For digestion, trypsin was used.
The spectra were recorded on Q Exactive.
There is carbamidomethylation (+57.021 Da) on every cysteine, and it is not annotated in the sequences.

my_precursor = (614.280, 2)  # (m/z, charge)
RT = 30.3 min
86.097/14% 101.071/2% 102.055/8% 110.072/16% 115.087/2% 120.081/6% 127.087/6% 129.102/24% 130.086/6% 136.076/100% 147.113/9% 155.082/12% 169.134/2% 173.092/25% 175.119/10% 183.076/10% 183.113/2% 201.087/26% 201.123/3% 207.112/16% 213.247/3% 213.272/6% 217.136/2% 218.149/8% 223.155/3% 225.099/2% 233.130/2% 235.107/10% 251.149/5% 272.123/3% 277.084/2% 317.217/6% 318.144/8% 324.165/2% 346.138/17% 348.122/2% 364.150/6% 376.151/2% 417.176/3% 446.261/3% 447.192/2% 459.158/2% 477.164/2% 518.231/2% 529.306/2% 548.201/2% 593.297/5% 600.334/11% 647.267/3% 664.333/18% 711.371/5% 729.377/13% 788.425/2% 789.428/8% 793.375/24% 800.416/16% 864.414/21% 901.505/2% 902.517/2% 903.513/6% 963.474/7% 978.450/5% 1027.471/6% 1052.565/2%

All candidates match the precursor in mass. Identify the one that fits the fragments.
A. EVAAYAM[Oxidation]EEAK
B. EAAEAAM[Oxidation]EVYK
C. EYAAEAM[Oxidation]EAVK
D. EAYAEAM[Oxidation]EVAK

The answer is D, EAYAEAM[Oxidation]EVAK.

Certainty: secure, 99%
Peak assignments:
mz,ion
102.055,a1
129.102,y1-H2O
130.086,y1-NH3
136.076,imm. Y
147.113,y1
173.092,a2
183.076,b2-H2O
201.087,b2
201.123,y2-NH3
207.112,internal AY-CO
218.149,y2
235.107,internal AY
272.123,internal AEA
277.084,internal M[Oxidation]E
317.217,y3
346.138,b3-H2O
348.122,internal EAM[Oxidation]
364.150,b3
376.151,internal M[Oxidation]EV
417.176,b4-H2O
446.261,y4
447.192,internal AM[Oxidation]EV
477.164,internal EAM[Oxidation]E
593.297,y5
600.334,y6-CH4SO
664.333,y6
729.377,y7-CH4SO
793.375,y7
800.416,y8-CH4SO
864.414,y8
963.474,y9-CH4SO
1027.471,y9